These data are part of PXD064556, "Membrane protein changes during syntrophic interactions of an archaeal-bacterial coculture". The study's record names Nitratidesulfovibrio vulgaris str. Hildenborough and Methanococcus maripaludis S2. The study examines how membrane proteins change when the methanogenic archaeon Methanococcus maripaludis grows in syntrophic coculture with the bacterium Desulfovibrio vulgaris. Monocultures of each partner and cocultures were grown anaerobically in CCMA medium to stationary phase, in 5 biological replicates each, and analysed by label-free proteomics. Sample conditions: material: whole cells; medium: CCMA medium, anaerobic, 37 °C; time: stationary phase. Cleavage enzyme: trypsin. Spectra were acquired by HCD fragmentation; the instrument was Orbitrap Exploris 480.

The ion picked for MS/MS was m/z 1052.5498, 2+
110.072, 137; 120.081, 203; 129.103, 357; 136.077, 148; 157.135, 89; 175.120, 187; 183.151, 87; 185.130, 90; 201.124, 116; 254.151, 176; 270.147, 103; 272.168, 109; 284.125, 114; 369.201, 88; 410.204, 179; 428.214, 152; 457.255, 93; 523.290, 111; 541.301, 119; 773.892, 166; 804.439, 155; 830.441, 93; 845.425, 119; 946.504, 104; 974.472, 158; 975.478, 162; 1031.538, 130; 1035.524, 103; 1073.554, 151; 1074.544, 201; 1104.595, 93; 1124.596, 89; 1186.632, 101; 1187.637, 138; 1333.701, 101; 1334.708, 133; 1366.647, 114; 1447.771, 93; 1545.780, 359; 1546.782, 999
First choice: ASLSSLPDFLVESELFGHR
Posterior probability: 0.90
Theoretical neutral mass: 2103.0637 Da
Precursor error: +10.2 ppm
Intensity explained: 42%
Cleavages seen: 9 of 18
Source protein: Sigma-54 dependent transcriptional regulator (DVU_2960, Q726Z6)
Observed mass: 2103.085 Da
Order not fixed by the main ion series: A1-L3, S4-L6, P7-D8, S13-F16, G17-H18
Fragment annotation: 175.120 is y1, 369.201 is y3, 845.425 is y7, 974.472 is y8, 1073.554 is y9, 1186.632 is y10, 1333.701 is y11, 1545.780 is y13, 272.168 is b3, 1031.538 is b10, 254.151 is b3-H2O, 428.214 is b5-H2O, 541.301 is b6-H2O, 110.072 is imm H, 120.081 is imm F, 975.478 is y8+i, 1187.637 is y10+i, 1334.708 is y11+i